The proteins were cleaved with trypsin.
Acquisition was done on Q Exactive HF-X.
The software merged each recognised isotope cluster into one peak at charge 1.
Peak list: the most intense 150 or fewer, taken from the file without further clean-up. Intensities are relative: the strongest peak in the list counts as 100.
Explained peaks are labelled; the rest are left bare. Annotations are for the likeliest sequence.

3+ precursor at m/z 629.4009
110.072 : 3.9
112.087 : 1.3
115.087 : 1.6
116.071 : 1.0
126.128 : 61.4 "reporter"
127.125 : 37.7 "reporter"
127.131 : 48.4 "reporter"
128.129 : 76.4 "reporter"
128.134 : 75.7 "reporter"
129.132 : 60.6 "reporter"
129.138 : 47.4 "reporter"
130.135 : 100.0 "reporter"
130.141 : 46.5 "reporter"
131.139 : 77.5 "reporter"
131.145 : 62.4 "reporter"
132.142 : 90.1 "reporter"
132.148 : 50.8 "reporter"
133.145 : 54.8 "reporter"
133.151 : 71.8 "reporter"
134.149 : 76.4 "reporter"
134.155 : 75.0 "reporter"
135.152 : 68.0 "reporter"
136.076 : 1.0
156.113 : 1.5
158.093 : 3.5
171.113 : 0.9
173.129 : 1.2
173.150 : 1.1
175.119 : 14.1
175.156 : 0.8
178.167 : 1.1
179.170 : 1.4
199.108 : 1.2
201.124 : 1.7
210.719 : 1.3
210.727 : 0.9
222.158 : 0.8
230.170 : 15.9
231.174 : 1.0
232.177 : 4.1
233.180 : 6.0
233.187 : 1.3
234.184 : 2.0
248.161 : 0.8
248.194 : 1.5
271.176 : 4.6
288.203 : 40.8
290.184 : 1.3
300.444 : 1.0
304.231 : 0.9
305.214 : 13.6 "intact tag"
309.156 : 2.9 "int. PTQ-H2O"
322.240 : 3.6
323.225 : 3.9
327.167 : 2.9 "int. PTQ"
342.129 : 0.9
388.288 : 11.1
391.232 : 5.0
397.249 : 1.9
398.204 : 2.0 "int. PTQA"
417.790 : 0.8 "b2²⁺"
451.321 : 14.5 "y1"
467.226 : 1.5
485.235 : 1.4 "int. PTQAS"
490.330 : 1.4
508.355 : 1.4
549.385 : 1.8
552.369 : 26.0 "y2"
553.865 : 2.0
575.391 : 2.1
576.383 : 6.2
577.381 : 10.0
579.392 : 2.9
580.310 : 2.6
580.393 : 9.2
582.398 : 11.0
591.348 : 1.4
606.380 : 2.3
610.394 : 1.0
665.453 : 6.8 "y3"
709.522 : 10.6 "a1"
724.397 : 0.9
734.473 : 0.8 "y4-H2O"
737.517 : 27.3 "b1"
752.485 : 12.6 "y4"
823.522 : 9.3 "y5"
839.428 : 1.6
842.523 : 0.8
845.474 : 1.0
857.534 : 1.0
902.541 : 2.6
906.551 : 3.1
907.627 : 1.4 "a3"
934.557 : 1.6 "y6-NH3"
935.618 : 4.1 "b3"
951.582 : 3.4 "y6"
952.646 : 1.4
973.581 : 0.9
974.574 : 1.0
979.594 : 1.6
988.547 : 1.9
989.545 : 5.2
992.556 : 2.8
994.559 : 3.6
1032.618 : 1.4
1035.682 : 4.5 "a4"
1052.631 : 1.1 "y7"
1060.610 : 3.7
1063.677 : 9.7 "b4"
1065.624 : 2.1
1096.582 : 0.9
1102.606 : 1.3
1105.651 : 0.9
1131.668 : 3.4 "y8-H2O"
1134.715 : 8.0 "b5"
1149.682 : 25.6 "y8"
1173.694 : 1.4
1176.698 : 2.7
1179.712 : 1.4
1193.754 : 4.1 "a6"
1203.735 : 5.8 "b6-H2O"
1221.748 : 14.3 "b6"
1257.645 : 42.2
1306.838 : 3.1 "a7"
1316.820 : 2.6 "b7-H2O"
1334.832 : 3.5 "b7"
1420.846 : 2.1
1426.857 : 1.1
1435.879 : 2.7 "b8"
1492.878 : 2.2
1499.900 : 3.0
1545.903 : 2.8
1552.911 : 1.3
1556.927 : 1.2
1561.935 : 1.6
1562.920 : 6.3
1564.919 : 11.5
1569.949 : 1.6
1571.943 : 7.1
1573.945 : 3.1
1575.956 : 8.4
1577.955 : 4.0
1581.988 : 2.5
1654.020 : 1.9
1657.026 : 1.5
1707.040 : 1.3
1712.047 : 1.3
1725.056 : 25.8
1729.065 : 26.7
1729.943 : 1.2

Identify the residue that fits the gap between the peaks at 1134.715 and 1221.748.
The residue mass of serine (S) is 87.032, which matches the gap of 87.033.

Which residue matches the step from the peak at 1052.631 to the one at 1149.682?
It works out to 97.051, which fits proline (P) (residue mass 97.053).

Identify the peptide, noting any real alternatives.
1. [TMTpro]-K[TMTpro]PTQASITK[TMTpro], probability 99%

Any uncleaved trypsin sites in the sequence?
Missed sites: 0.

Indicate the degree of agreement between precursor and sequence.
Calculated m/z 629.4012 implies an error of -0.5 ppm.